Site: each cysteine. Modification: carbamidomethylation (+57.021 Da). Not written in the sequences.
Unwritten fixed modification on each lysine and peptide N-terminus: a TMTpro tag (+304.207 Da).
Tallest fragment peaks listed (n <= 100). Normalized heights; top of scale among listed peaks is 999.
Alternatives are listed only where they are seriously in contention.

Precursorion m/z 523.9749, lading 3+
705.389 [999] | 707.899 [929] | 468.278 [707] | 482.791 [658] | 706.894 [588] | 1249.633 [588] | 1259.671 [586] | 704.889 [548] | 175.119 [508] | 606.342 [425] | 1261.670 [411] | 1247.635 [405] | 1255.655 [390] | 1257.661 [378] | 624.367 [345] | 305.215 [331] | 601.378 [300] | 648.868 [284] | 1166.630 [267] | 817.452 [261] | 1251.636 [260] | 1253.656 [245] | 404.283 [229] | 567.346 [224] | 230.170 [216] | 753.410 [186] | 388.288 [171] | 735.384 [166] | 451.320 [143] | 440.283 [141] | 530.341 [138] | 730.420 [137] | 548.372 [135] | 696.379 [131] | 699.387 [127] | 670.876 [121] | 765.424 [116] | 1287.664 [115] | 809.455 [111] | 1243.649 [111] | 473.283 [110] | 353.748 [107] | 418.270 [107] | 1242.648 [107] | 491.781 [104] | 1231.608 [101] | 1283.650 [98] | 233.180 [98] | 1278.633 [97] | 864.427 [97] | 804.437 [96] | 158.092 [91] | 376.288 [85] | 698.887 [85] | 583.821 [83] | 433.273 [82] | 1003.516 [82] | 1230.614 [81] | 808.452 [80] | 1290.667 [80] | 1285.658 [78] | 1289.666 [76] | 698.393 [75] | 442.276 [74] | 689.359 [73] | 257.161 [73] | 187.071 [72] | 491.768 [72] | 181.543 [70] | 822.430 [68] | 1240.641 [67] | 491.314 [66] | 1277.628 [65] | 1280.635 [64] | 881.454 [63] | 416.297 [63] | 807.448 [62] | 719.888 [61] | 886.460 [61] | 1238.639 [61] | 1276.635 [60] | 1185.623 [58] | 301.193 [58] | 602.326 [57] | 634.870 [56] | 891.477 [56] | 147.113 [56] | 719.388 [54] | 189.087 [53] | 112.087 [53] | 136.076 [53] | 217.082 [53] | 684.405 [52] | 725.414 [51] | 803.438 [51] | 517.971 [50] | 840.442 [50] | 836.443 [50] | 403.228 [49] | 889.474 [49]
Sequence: VSDEEKVR
Confidence: 99%
Molecular formula: C55[13C]14H118N14[15N]4O22
Calculated mass: 1568.9019 Da
Explained intensity: 21%
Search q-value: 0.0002
Source protein: F-actin-capping protein subunit alpha-1 (Capza1, P47753)
Precursor neutral mass: 1568.903 Da
Stretches of unproven order: none
Marked peaks:
imm(R-17): 112.09
y1-17: 158.09
y1: 175.12
y2-17: 257.16
cleaved tag: 305.22
y3^2: 353.75
a1: 376.29
b1: 404.28
y4^2: 418.27
y5^2: 482.79
b2: 491.31
prec-18^3: 517.97
y7^2: 583.82
b3: 606.34
b6^2: 648.87
b4: 735.38
b5: 864.43
y7: 1166.63

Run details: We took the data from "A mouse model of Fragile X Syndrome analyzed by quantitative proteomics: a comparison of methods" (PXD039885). In terms of species, the sample is from Mus musculus. Cryopulverized cerebellum lysed by sonication, DTT/CAA, SP3 cleanup and on-bead Trypsin/LysC digestion; TMTpro labeling and high pH reverse phase fractionation; EASY-nLC 1200, 50 cm EASY-Spray column, Orbitrap Eclipse with MS2, SPS-MS3 or RTS-MS3 acquisition. Experimental condition: material: cerebellum; tmt mix: wild type and Fmr1 knockout. Enzyme: trypsin. The peptide ions were fragmented by HCD; the mass spectrometer was Orbitrap Eclipse.